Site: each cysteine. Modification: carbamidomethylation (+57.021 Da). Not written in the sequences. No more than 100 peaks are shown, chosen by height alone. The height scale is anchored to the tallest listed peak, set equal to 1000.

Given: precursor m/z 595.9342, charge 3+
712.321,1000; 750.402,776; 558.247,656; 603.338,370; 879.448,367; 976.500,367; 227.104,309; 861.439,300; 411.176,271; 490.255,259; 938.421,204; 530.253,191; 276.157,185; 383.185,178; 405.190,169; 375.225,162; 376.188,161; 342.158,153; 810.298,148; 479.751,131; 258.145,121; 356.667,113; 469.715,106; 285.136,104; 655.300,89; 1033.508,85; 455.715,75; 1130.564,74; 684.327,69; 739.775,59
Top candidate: S(ph)FGHFPGPEFLDVEK - 99%
PTMs: phosphorylation on S1; Formula: C81H113N18O26P; Error: -0.2 ppm; Explained intensity: 92%; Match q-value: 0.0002; Protein: Rho GTPase-activating protein 12 (ARHGAP12, Q8IWW6)
Interpreted peaks:
227.104 → int(PE)
258.145 → y2-H2O
276.157 → y2
285.136 → int(HF)
342.158 → int(FGH)
356.667 → b7-H3PO4²⁺
375.225 → y3
376.188 → int(FLD)
405.190 → b8-H3PO4²⁺
411.176 → b4-H3PO4
469.715 → b9-H3PO4²⁺
479.751 → y8-H2O²⁺
490.255 → y4
558.247 → b5-H3PO4
603.338 → y5
655.300 → b6-H3PO4
712.321 → b7-H3PO4
750.402 → y6
810.298 → b7
861.439 → y7-H2O
879.448 → y7
938.421 → b9-H3PO4
976.500 → y8
1033.508 → y9
1130.564 → y10

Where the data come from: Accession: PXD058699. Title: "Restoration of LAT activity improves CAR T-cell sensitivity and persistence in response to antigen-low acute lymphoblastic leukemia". The sample derives from Homo sapiens. Digestion protease: trypsin. Measurements were performed with Q Exactive HF-X as the instrument. Charge deconvolution was applied to those fragments whose charge was readable.